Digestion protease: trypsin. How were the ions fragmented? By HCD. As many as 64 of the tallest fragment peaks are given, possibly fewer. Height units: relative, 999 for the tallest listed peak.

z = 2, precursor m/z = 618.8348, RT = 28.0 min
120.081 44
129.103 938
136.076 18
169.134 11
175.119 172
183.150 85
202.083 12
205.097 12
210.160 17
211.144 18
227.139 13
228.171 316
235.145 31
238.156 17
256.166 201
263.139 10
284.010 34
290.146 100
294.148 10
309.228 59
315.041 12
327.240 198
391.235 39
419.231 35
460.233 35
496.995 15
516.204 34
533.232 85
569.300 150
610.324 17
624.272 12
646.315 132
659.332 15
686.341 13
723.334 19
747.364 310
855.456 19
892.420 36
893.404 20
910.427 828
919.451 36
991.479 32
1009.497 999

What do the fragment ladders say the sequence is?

A precursor at m/z 618.8348 with charge 2+ means a neutral mass of 1235.655 Da.

y ladder, read from the C-terminal end, beginning with water plus a proton (19.018):
y1 175.119: +156.101 = R
y2 290.146: +115.027 = D
y4 533.232: +243.086 = a gap that fits D + Q, or E + N, or G + W (order open)
y5 646.315: +113.083 = L/I
y6 747.364: +101.049 = T
y7 910.427: +163.063 = Y
y8 1009.497: +99.070 = V
From the final y ion to the full peptide (MH+): 227.17 = a gap that fits K + V (order open)

b ladder from the N-terminus, baseline proton = 1.007:
b2 228.171: +227.164 = a gap that fits K + V (order open)
b3 327.240: +99.069 = V

Putting the steps together: [227.164 Da]VYTL[243.086 Da]DR. This is not a full sequence. Mass does not tell L from I, so L stands for either.

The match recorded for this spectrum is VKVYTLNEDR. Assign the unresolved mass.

VK weighs 227.163, for the gap of 227.164.
NE weighs 243.086, for the gap of 243.086.
Total: 1235.651 Da calculated, 1235.655 Da from the precursor.

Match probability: 0.99
Peak labels:
m/z 136.076: imm Y
m/z 175.119: y1
m/z 210.160: b2-H2O
m/z 211.144: b2-NH3
m/z 228.171: b2
m/z 235.145: int VY-CO
m/z 263.139: int VY
m/z 290.146: y2
m/z 309.228: b3-H2O
m/z 327.240: b3
m/z 391.235: int KVY
m/z 516.204: y4-NH3
m/z 533.232: y4
m/z 569.300: y9²⁺
m/z 610.324: precursor-NH3²⁺
m/z 646.315: y5
m/z 747.364: y6
m/z 892.420: y7-H2O
m/z 893.404: y7-NH3
m/z 910.427: y7
m/z 991.479: y8-H2O
m/z 1009.497: y8